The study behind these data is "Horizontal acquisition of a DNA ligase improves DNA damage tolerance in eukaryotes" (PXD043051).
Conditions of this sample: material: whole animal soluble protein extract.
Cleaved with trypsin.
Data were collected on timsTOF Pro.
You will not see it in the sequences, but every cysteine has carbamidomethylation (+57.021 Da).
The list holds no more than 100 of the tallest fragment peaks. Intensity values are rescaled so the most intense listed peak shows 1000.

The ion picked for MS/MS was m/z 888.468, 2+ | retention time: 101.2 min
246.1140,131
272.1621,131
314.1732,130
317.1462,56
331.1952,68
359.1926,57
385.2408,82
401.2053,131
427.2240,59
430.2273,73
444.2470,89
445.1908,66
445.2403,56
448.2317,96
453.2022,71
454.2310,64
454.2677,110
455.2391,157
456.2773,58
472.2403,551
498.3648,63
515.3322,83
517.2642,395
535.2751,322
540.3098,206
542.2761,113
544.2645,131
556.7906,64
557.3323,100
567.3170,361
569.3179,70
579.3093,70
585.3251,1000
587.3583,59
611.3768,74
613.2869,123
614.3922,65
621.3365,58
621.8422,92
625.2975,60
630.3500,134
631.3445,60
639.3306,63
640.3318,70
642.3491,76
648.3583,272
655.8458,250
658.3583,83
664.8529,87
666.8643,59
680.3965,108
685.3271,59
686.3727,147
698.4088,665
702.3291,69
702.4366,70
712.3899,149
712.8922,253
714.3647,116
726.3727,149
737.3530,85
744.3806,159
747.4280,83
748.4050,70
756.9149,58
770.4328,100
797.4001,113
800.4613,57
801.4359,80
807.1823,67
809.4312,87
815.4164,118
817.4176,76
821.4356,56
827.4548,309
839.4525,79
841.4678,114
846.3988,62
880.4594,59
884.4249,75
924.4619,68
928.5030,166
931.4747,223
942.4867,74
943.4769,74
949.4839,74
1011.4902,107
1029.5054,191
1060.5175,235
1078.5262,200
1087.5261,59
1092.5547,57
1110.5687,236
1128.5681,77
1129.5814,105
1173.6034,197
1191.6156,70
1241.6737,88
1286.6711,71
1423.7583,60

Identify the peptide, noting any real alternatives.
SALEALLEDSVISLASGT
Certainty: 99%
Runners-up: none found

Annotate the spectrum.
585.3251 (b6); 698.4088 (b7); 472.2403 (b5); 517.2642 (y6-H2O); 567.3170 (b6-H2O); 535.2751 (y6); 827.4548 (b8); 648.3583 (y7); 1110.5687 (b11-H2O); 1060.5175 (y11-H2O); 931.4747 (y10-H2O); 1078.5262 (y11); 1173.6034 (y12-H2O); 1029.5054 (b10); 630.3500 (y7-H2O); 401.2053 (b4); 272.1621 (b3); 314.1732 (int(ALE)); 680.3965 (b7-H2O); 1011.4902 (b10-H2O); 1129.5814 (b11 M+1); 557.3323 (a6); 444.2470 (a5); 1241.6737 (b12); 809.4312 (b8-H2O); 747.4280 (y8); 1128.5681 (b11); 942.4867 (b9); 949.4839 (y10); 430.2273 (y5-H2O); 1286.6711 (y13-H2O); 1191.6156 (y12); 924.4619 (b9-H2O); 445.1908 (int(LEDS)); 454.2310 (b5-H2O); 1423.7583 (b14-H2O); 359.1926 (int(SLAS)); 317.1462 (y4-H2O)

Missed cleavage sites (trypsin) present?
No missed cleavages.

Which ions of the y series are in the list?
y6, y7, y8, y10, y11 and y12.

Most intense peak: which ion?
That's b6 at m/z 585.3251, in other words the first 6 residues (SALEAL), charge 1+.